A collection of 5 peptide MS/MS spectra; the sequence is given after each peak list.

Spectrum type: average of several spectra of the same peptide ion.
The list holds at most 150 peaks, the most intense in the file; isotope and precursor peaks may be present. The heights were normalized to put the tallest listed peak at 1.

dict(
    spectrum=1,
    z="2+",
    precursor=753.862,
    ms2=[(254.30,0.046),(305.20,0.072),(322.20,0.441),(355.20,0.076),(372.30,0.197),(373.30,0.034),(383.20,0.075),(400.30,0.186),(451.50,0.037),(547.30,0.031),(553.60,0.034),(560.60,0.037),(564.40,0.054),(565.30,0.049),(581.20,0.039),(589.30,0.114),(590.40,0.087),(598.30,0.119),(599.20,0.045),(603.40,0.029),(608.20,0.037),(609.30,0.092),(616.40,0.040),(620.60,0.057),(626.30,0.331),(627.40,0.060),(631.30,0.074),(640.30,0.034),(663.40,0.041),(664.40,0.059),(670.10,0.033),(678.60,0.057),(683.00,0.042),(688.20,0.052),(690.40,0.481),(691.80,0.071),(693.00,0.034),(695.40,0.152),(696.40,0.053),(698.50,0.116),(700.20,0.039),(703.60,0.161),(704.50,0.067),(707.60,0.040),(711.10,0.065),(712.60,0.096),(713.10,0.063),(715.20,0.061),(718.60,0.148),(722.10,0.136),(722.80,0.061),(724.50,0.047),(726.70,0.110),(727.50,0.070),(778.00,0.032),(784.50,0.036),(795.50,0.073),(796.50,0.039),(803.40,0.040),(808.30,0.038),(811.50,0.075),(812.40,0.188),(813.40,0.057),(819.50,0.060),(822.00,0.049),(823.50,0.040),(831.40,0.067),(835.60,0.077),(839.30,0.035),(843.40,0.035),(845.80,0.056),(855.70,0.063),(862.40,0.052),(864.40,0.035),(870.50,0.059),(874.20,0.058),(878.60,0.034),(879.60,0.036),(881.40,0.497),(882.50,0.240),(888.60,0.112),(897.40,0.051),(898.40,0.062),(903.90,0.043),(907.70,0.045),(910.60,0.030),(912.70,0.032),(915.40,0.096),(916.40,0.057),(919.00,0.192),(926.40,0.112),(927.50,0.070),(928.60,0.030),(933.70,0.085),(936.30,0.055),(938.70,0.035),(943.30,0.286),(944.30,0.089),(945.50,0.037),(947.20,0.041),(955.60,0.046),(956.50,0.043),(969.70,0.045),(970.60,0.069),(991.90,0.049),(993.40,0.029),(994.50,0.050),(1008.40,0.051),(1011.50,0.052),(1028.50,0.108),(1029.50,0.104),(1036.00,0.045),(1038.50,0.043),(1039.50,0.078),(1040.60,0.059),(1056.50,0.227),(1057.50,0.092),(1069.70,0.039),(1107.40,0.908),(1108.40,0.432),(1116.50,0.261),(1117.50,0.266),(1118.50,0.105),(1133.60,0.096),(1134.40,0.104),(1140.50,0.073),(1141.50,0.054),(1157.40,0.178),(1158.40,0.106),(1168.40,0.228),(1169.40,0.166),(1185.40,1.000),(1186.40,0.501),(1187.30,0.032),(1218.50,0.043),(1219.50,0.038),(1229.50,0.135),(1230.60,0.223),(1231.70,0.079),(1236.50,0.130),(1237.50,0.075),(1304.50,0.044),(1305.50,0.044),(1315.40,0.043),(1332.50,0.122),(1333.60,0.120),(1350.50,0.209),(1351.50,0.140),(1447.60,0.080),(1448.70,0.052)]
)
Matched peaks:
mz,ion
322.20,y2
564.40,y4
695.40,y5
881.40,y6
1107.40,y8
1236.50,y9
1350.50,y10
400.30,b3
626.30,b5
812.40,b6
943.30,b7
1056.50,b8
1185.40,b9
305.20,y2-17
547.30,y4-17
864.40,y6-17
383.20,b3-17
608.20,b5-18
609.30,b5-17
926.40,b7-17
1038.50,b8-18
1039.50,b8-17
372.30,a3
598.30,a5
915.40,a7
1028.50,a8
627.40,b5 iso1
696.40,y5 iso1
813.40,b6 iso1
882.50,y6 iso1
927.50,b7-17 iso1
944.30,b7 iso1
1040.60,b8-17 iso1
1057.50,b8 iso1
1108.40,y8 iso1
1186.40,b9 iso1
1237.50,y9 iso1
1351.50,y10 iso1
Sequences that fit: {"RNEPEWMLEFR": "confident"}
Chemical formula: C67H99N19O19S | Matched intensity: 48% | Residues whose order the peaks leave open: P4-E5, F10-R11

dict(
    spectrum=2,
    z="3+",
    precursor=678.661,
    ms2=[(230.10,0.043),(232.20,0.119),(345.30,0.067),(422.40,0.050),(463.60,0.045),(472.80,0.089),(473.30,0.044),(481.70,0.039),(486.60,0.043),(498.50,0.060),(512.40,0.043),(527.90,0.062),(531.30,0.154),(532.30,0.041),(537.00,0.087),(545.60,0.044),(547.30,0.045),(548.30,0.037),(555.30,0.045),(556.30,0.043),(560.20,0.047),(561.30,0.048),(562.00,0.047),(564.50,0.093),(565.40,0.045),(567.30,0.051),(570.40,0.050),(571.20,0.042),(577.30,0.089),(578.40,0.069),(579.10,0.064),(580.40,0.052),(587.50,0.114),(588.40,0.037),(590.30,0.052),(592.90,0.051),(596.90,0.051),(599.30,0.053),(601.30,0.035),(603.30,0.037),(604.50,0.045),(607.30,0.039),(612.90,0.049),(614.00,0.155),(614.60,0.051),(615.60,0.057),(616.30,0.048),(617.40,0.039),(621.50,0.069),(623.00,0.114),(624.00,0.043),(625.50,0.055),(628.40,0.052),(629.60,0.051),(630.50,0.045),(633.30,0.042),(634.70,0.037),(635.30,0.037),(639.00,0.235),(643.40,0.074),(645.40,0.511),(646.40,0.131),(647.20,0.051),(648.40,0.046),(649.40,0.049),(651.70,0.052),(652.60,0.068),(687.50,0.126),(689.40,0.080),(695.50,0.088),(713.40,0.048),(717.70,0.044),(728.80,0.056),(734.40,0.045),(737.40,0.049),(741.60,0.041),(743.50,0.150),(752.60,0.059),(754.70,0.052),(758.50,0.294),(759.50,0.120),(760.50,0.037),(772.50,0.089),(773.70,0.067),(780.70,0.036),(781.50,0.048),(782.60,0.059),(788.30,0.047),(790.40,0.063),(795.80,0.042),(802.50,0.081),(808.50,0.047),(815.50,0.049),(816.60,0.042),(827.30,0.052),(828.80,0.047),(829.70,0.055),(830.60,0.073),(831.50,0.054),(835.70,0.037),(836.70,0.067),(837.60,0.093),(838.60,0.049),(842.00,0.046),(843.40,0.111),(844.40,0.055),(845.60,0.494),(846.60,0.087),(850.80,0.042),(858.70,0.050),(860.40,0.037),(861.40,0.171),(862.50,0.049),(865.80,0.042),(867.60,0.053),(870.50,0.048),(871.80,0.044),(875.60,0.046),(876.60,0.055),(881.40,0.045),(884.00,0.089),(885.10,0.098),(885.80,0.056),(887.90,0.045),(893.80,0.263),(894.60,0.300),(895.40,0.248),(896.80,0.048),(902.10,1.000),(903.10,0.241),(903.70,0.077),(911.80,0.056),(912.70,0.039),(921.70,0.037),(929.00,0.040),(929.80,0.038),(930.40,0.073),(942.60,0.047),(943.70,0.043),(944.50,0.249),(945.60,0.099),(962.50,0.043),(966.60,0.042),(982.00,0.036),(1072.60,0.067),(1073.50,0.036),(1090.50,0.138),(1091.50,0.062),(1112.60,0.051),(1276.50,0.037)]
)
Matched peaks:
mz,ion
232.20,y2
345.30,y3
531.30,y4
645.40,y5
758.50,y6
944.50,y7
1072.60,y8
587.50,y9^2
623.00,y10^2
230.10,b2
561.30,b5
689.40,b6
790.40,b7
861.40,b8
962.50,b9
1090.50,b10
1276.50,b11
639.00,b11^2
695.50,b12^2
845.60,b14^2
902.10,b15^2
614.00,y10-18^2
843.40,b8-18
743.50,b13-18^2
472.80,y7^2 or b9-18^2
537.00,y8^2 or b10-18^2
532.30,y4 iso1
646.40,y5 iso1
759.50,y6 iso1
862.50,b8 iso1
945.60,y7 iso1
1091.50,b10 iso1
Sequences that fit: {"TQSDEQTATQWINWLGR": "confident"}
Chemical formula: C88H132N26O30 | Matched intensity: 43% | Residues whose order the peaks leave open: T1-Q2, S3-E5, G16-R17

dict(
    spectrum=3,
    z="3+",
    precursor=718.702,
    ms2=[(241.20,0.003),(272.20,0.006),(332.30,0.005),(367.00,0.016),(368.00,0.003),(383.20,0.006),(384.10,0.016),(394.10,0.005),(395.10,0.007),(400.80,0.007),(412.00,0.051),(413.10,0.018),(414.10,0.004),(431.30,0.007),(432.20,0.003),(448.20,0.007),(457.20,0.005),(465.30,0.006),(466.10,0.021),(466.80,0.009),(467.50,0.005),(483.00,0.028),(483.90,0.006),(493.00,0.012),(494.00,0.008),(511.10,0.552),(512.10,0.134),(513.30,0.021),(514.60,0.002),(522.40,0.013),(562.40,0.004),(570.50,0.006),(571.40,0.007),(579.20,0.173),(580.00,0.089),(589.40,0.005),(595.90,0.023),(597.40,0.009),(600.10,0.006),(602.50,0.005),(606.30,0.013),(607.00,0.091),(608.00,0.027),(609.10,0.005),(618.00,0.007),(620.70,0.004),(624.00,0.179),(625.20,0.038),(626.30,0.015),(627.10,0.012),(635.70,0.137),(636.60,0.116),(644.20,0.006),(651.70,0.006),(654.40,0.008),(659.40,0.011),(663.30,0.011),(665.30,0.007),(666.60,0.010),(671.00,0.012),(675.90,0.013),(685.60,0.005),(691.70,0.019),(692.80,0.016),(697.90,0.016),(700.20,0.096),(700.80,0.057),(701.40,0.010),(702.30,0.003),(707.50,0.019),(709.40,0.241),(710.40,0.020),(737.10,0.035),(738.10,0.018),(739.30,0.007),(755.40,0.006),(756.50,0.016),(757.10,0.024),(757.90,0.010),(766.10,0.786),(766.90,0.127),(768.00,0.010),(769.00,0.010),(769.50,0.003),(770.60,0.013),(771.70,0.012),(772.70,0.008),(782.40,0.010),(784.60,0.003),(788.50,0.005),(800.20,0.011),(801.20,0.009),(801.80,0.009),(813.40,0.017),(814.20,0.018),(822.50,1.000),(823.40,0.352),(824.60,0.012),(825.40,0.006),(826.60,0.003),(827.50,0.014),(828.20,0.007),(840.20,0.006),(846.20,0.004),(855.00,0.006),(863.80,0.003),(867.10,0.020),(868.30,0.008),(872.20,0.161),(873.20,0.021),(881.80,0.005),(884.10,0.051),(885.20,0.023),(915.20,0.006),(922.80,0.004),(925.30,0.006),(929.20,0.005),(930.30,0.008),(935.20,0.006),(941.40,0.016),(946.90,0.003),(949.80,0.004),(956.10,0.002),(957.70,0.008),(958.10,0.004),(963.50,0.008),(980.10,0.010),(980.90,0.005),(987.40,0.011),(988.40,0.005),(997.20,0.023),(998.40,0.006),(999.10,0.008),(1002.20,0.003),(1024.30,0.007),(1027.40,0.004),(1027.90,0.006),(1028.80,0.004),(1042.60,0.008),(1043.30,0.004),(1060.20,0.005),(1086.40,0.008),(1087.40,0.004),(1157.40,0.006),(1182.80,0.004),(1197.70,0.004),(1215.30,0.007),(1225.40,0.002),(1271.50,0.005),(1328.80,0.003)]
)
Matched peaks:
mz,ion
579.20,y11^2
635.70,y12^2
709.40,y13^2
766.10,y14^2
822.50,y15^2
872.20,y16^2
412.00,b4
511.10,b5
624.00,b6
737.10,b7
884.10,b8
997.20,b9
700.20,y13-18^2
607.00,b6-17
867.10,b8-17
483.00,a5
413.10,b4 iso1
512.10,b5 iso1
608.00,b6-17 iso1
738.10,b7 iso1
885.20,b8 iso1
Sequences that fit: {"Q[-17.0265]EGNVILFIDELHTMVGAGK": "fairly confident"}
Chemical formula: C96H152N24O30S | Matched intensity: 68% | Residues whose order the peaks leave open: Q1-N4, D10-K20

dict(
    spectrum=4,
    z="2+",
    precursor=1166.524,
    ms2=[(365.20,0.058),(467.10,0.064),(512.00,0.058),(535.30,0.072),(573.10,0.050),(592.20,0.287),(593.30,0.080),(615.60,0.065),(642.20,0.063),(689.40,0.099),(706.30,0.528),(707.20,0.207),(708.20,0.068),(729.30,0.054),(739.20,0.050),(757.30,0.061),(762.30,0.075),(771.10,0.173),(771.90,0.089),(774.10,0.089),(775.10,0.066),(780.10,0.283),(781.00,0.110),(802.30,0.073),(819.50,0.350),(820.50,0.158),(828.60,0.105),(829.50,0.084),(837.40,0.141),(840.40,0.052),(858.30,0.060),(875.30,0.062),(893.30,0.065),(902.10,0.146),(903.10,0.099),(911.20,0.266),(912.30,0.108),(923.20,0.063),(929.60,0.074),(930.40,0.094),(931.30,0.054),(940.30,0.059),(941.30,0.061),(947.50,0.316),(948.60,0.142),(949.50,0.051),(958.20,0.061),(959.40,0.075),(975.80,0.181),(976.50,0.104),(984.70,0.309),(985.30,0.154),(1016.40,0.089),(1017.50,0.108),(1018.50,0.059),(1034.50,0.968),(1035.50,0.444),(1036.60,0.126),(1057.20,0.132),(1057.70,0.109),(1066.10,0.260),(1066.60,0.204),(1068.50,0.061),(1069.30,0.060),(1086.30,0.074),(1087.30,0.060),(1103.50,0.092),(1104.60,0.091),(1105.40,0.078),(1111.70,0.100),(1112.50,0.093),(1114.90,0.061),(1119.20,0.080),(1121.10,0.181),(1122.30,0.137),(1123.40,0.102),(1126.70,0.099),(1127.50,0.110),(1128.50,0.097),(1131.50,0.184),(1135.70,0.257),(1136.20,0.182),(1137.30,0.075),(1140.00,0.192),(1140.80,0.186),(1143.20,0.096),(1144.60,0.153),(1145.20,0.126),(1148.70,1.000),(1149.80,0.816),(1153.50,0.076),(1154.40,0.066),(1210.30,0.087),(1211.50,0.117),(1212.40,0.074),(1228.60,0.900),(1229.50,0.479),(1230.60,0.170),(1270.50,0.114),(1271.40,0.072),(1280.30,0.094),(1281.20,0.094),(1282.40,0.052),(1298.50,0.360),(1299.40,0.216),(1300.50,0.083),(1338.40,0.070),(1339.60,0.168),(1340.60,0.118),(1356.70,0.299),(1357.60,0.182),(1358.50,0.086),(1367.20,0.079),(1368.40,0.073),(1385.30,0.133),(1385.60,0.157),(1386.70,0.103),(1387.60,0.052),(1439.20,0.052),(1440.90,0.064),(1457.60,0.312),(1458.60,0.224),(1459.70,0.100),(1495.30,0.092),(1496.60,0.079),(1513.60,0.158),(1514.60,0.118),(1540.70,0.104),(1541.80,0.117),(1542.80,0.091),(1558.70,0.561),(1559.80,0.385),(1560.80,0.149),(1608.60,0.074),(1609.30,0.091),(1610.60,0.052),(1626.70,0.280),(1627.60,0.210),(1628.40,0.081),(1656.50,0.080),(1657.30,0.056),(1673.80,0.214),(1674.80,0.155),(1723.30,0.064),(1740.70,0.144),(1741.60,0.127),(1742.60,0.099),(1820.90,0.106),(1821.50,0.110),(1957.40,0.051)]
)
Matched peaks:
mz,ion
535.30,y4
592.20,y5
706.30,y6
819.50,y7
947.50,y8
1034.50,y9
1228.60,y11
1356.70,y12
1457.60,y13
729.30,y13^2
1558.70,y14
780.10,y14^2
1673.80,y15
837.40,y15^2
1820.90,y16
911.20,y16^2
984.70,y17^2
1066.10,y18^2
365.20,b3
875.30,b7
976.50,b8
1298.50,b11
1385.60,b12
1513.60,b13
1626.70,b14
1740.70,b15
802.30,y7-17
930.40,y8-17
1017.50,y9-17
1153.50,y10-18
1211.50,y11-17
1339.60,y12-17
1540.70,y14-18
642.20,b5-17
757.30,b6-17
858.30,b7-17
959.40,b8-17
1086.30,b9-18
1496.60,b13-17
1608.60,b14-18
1270.50,a11
593.30,y5 iso1
707.20,y6 iso1
820.50,y7 iso1
931.30,y8-17 iso1
948.60,y8 iso1
1018.50,y9-17 iso1
1035.50,y9 iso1
1087.30,b9-18 iso1
1154.40,y10-18 iso1
1212.40,y11-17 iso1
1229.50,y11 iso1
1299.40,b11 iso1
1340.60,y12-17 iso1
1357.60,y12 iso1
1386.70,b12 iso1
1458.60,y13 iso1
1514.60,b13 iso1
1559.80,y14 iso1
1627.60,b14 iso1
1674.80,y15 iso1
1741.60,b15 iso1
Sequences that fit: {"SNYFFDTTQGHSQINGC[+57.0215]TVR": "confident"}
Chemical formula: C99H146N30O34S | Matched intensity: 55% | Residues whose order the peaks leave open: S1-N2, G10-H11, C17-R20

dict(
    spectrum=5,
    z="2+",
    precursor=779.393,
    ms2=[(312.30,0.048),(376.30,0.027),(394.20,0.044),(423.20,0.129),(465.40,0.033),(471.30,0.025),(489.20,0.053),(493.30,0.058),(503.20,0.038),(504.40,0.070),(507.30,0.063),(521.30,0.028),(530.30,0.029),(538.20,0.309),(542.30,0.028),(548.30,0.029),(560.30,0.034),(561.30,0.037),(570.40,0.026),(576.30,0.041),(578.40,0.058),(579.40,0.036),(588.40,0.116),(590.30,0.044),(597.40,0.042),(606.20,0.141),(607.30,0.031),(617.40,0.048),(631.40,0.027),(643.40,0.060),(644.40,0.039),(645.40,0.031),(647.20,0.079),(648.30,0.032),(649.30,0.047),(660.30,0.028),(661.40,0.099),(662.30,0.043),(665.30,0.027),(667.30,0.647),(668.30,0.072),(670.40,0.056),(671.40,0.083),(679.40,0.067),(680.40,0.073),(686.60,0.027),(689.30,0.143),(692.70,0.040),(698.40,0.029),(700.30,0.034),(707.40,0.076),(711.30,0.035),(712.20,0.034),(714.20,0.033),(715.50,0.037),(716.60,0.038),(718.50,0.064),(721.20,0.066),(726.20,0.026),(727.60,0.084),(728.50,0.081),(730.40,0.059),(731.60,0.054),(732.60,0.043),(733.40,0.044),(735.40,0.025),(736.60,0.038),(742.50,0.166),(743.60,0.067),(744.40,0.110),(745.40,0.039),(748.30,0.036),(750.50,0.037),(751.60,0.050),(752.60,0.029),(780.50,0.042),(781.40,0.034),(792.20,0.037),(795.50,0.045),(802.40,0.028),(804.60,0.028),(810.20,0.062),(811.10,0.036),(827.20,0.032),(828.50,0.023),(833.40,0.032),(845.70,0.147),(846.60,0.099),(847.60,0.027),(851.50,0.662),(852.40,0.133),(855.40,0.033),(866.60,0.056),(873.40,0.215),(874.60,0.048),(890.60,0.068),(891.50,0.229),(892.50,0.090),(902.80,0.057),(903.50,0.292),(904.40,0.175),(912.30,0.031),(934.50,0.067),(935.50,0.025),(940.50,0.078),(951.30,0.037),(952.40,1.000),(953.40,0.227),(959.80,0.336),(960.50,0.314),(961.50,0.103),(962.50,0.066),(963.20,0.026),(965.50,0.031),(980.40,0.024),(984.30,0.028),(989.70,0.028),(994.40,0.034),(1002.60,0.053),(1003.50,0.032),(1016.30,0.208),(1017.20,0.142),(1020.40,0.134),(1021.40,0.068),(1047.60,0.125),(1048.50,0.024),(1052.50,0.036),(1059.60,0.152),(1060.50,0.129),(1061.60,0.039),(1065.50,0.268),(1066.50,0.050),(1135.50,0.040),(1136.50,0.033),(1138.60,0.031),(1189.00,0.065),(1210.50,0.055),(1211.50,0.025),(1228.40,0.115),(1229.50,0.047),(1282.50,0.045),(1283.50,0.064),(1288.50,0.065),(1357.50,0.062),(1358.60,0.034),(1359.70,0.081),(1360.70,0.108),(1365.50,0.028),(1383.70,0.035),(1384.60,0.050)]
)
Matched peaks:
mz,ion
423.20,y3
538.20,y4
667.30,y5
851.50,y7
952.40,y8
1065.50,y9
606.20,b5
707.40,b6
891.50,b8
1020.40,b9
1135.50,b10
1282.50,b11
1383.70,b12
833.40,y7-18
588.40,b5-18
689.30,b6-18
873.40,b8-18
607.30,b5 iso1
668.30,y5 iso1
852.40,y7 iso1
874.60,b8-18 iso1
892.50,b8 iso1
953.40,y8 iso1
1021.40,b9 iso1
1066.50,y9 iso1
1136.50,b10 iso1
Sequences that fit: {"VTEYLTAIEDFTR": "confident"}
Chemical formula: C70H108N16O24 | Matched intensity: 40% | Residues whose order the peaks leave open: V1-Y4, A7-I8

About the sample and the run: Derived from Escherichia coli. Peptides were fragmented with CID. MS2 resolution: low (0.5 m/z tolerance).